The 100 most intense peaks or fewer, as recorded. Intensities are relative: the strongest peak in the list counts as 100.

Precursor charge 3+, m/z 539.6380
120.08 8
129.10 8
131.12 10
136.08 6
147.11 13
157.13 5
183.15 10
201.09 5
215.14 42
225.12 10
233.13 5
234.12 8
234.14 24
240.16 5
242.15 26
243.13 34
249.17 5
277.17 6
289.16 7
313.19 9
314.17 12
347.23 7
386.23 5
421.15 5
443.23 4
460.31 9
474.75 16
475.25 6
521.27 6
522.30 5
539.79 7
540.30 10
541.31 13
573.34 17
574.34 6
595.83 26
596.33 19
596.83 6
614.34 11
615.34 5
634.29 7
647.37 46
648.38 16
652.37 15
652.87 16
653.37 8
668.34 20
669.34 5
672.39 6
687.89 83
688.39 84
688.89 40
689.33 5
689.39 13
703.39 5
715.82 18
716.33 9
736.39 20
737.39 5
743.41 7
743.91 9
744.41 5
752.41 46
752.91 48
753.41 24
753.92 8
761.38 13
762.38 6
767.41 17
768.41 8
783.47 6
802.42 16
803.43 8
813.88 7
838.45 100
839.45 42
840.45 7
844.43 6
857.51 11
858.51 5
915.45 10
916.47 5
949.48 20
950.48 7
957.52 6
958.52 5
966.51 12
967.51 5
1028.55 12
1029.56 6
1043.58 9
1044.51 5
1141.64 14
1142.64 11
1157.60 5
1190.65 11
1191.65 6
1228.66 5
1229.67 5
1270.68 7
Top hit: IEALFQSRPDILSK - confident, 99%
Modifications: none
Formula: C73H121N19O22
Mass error: -0.7 ppm
Explained intensity: 46%
Bonds covered: 10 of 13
Source protein: Condensin complex subunit 3 (YCG1, Q06680)
Precursor neutral mass: 1615.892 Da
Stretches of unproven order: Q6-R8, P9-D10
Labelled peaks: y12 2+ M+1 = 688.39, y12 2+ = 687.89, y13 2+ M+1 = 752.91, y13 2+ = 752.41, a2 = 215.14, y12 2+ M+2 = 688.89, b2 = 243.13, y10 2+ = 595.83, y2 = 234.14, y13 2+ M+2 = 753.41, y10 2+ M+1 = 596.33, y11 2+ M+1 = 652.87, y11 2+ = 652.37, y1 = 147.11, y12 2+ M+3 = 689.39, b3 = 314.17, y10 = 1190.65, b2-H2O = 225.12, y9 = 1043.58, y4 = 460.31, y1-H2O = 129.10, y13 2+ M+3 = 753.92, y11 2+ M+2 = 653.37, imm F = 120.08, y3 = 347.23, b11 = 1270.68, y10 2+ M+2 = 596.83, y10 M+1 = 1191.65, y6 = 672.39, y9 2+ = 522.30, b10 = 1157.60

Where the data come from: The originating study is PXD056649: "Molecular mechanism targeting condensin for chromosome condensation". Sample organism: Saccharomyces cerevisiae. The sample: material: recombinant Sgo1 (350-590) with Ycg1 (6-932, delta 499-555)-Brn1 (384-529); treatment: BS3 crosslinking; extract: gel band, trypsin digest. The proteins were cleaved with trypsin. Spectra were acquired on Orbitrap Fusion Lumos.